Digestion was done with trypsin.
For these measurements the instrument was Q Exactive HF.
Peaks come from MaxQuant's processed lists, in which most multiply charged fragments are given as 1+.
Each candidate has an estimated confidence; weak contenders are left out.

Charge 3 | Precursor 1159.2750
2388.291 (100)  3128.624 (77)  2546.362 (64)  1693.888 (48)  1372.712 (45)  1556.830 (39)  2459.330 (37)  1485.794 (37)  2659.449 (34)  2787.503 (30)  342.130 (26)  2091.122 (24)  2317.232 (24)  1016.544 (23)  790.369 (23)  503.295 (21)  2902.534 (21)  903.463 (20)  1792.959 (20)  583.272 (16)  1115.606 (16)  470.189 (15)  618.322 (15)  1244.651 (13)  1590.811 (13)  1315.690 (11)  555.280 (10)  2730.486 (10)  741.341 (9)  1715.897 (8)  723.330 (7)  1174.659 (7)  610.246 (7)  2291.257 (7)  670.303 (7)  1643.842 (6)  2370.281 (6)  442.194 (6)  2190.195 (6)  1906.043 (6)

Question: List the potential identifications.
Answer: YALPEDGALSAPTVGQIVHALGAEVLLGDDSGLAR (high)

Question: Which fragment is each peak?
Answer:
- 503.295: y(5)
- 618.322: y(6)
- 790.369: y(8)
- 903.463: y(9)
- 1016.544: y(10)
- 1115.606: y(11)
- 1244.651: y(12)
- 1315.690: y(13)
- 1372.712: y(14)
- 1485.794: y(15)
- 1556.830: y(16)
- 1693.888: y(17)
- 1792.959: y(18)
- 1906.043: y(19)
- 2091.122: y(21)
- 2190.195: y(22)
- 2291.257: y(23)
- 2388.291: y(24)
- 2459.330: y(25)
- 2546.362: y(26)
- 2659.449: y(27)
- 2730.486: y(28)
- 2787.503: y(29)
- 2902.534: y(30)
- 3128.624: y(32)
- 2370.281: y(24)-H2O
- 342.130: PED internal
- 470.189: PEDGA internal
- 583.272: PEDGAL internal

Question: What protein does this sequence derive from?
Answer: Phosphate acetyltransferase (pta, A0ABY3YY03), residues 194 to 228.

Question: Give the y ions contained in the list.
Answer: y5, y6, y8, y9, y10, y11, y12, y13, y14, y15, y16, y17, y18, y19, y21, y22, y23, y24, y25, y26, y27, y28, y29, y30 and y32.